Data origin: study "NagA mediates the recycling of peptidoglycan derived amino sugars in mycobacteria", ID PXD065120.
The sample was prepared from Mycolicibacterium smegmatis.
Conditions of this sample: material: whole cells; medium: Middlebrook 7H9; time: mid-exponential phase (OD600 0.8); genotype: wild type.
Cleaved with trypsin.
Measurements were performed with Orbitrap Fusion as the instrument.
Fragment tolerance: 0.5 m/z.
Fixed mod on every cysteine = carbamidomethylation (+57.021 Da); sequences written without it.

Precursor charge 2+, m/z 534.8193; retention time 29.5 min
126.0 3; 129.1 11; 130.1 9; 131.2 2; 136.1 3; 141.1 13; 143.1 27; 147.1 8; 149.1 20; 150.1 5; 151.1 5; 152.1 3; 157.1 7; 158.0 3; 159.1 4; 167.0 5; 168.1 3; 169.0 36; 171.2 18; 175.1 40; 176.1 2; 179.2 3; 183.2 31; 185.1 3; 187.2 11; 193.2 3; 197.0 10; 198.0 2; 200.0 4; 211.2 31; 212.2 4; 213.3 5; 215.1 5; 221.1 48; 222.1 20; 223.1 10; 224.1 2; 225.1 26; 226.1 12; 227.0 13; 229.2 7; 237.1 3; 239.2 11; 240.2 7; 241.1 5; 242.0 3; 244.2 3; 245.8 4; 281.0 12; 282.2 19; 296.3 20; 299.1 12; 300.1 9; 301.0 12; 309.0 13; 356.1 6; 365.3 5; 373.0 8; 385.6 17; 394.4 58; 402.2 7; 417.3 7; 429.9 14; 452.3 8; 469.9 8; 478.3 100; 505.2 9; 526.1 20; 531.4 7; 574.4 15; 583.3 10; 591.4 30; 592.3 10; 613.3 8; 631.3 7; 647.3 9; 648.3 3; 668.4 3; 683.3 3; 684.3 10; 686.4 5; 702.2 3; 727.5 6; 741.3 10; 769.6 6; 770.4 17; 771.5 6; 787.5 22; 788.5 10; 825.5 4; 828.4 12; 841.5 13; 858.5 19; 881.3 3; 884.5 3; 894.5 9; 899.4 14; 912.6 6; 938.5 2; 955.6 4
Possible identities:
1. LPAPVPYRR 99%
PTMs: none
Error: +0.0 ppm
Bond coverage: 5 of 8
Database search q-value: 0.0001
Neutral mass: 1067.624 Da
What each peak is:
136.1: immonium Y
157.1: y1-H2O+
175.1: y1+
183.2: a2+
193.2: b2-H2O+
211.2: b2+
282.2: b3+
296.3: y4++
394.4: y6++
429.9: y7++
478.3: b5+
526.1: parent-H2O++
574.4: y4-NH3+
591.4: y4+
592.3: y4+ 13C
770.4: y6-NH3+
771.5: y6-NH3+ 13C
787.5: y6+
788.5: y6+ 13C
841.5: y7-NH3+
858.5: y7+
894.5: b8+
938.5: y8-NH3+
955.6: y8+